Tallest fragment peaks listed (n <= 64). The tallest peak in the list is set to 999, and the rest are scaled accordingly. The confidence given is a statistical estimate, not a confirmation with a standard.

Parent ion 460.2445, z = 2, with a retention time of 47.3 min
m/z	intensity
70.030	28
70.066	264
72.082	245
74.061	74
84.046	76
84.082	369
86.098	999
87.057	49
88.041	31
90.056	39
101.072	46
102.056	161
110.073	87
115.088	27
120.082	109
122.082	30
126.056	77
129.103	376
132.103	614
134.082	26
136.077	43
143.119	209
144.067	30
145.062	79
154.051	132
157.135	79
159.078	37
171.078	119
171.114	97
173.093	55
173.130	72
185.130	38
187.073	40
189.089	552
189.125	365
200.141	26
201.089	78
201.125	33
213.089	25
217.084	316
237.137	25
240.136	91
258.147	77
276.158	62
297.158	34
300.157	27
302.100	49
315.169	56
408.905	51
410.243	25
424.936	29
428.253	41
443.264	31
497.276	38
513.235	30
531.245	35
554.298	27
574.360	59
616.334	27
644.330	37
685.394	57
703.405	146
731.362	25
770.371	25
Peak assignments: 132.10 (y1 +L), 189.13 (y2 +G), 276.16 (y3 +S), 574.36 (y6 +KGL), 703.41 (y7 +E), 217.08 (b2 +SE), 531.25 (b5 +EKG), 644.33 (b6 +L), 731.36 (b7 +S), 171.11 (y2-H2O), 258.15 (y3-H2O), 428.25 (y5-H2O), 685.39 (y7-H2O), 513.24 (b5-H2O), 770.37 (b8-H2O), 189.09 (a2), 616.33 (a6), 145.06 (internal SG), 173.13 (internal LS-CO), 201.13 (internal LS), 297.16 (internal EKG-H2O), 315.17 (internal EKG), 84.05 (imm E-H2O), 84.08 (imm K-NH3), 86.10 (imm L/I), 102.06 (imm E)
Suggested sequence: SEEKGLSGL
Posterior probability: 99%
Mods: none; Monoisotopic mass: 918.4658 Da; Mass error: +9.4 ppm; Intensity explained: 61%; Backbone bonds with an ion: 6 of 8; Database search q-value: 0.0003; Source protein: RNA exonuclease 1 homolog (REXO1, Q8N1G1); Location: 644-652; Species: Homo sapiens; Neutral mass: 918.474 Da; Residues the ladder does not order: S1-E2, K4-G5

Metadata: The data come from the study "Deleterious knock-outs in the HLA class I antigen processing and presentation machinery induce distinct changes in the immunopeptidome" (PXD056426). The origin of the sample is Homo sapiens. No protease was added before measurement. Instrument: Q Exactive HF; fragmentation: HCD.